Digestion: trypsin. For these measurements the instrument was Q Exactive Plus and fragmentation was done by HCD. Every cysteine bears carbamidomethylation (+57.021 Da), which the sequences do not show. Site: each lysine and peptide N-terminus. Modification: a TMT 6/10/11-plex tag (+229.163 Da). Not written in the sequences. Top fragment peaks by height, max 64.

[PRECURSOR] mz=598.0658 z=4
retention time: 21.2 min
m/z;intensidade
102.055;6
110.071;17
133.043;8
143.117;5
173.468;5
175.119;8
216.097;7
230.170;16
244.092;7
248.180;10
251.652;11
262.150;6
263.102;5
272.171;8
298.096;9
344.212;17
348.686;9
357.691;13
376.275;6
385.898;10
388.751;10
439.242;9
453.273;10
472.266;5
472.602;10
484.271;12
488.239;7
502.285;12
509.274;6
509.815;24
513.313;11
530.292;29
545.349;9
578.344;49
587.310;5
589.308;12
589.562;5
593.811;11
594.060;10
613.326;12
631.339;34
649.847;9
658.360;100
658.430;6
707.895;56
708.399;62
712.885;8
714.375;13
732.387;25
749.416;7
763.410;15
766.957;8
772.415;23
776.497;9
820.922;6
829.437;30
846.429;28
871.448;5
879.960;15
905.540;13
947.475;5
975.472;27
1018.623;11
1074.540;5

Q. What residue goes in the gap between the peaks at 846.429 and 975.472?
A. The step is 129.043; glutamate (E) has residue mass 129.043 and matches it.

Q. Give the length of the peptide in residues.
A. A total of 15 residues.

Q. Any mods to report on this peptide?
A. No reportable modification.

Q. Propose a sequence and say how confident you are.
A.
1) NWTTNEVCHLEFKPR (99%)

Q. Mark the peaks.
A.
y1: 175.12
y2: 272.17
y4: 776.50
y4^2: 388.75
y5: 905.54
y5^2: 453.27
y6: 1018.62
y6^2: 509.82
y7^2: 578.34
y7^3: 385.90
y8^2: 658.36
y8^3: 439.24
y9^2: 707.90
y9^3: 472.27
y10^2: 772.42
y11^2: 829.44
y12^2: 879.96
b1: 344.21
b2: 530.29
b3: 631.34
b4: 732.39
b5: 846.43
b6: 975.47
b7: 1074.54
y8-NH3^2: 649.85
y10-H2O^2: 763.41
y11-NH3^2: 820.92
y12-NH3^2: 871.45
b3-H2O: 613.33
b4-H2O: 714.38
a6: 947.48
parent-NH3^4: 593.81
internal TN: 216.10
internal NE: 244.09
internal CH: 298.10
imm E: 102.06
imm H: 110.07
imm C(cam): 133.04
tag ion: 230.17
parent-NH3^4+i: 594.06
y9^2+i: 708.40

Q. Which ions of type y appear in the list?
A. y1, y2, y4, y5, y6, y7, y8, y9, y10, y11 and y12.

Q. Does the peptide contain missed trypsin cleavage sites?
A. There are none.

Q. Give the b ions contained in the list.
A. b1, b2, b3, b4, b5, b6 and b7.

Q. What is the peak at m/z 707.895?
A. Ion y9^2 is the peak at m/z 707.895: the last 9 residues (VCHLEFKPR), charge 2+.